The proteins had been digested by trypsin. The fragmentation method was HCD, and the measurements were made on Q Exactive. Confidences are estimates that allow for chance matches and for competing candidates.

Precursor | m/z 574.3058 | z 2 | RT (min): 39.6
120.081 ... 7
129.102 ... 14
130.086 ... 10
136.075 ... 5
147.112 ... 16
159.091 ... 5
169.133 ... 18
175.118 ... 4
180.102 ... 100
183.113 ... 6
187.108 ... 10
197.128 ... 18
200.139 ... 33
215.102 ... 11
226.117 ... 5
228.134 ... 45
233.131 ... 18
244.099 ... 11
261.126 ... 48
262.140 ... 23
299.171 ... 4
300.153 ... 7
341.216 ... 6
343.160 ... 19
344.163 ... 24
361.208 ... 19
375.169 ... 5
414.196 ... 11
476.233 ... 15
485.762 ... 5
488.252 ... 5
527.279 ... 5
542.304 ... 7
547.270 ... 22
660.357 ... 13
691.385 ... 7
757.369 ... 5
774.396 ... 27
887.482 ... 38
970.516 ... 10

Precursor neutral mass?
Taking the proton mass 1.00728 off the m/z and then multiplying by 2 gives 1146.597 Da.

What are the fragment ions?
129.102: y1-H2O
130.086: y1-NH3
147.112: y1
197.128: b2-CH4SO
233.131: a2
261.126: b2
262.140: y2
299.171: internal NLA
300.153: internal LAD
341.216: internal INL
361.208: y3
375.169: internal M(ox)IN
414.196: internal NLAD
476.233: y4
488.252: b4
542.304: parent-CH4SO²⁺
547.270: y5
660.357: y6
757.369: y7-NH3
774.396: y7
887.482: y8
970.516: y9-CH4SO

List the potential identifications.
#1 IM(ox)INLADVDK: 0.99

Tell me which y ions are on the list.
y1, y2, y3, y4, y5, y6, y7 and y8.

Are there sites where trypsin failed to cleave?
No site was missed.

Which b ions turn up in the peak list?
b2 and b4.

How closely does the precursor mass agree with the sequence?
The m/z should be 574.3050 in theory, so the error is +1.4 ppm.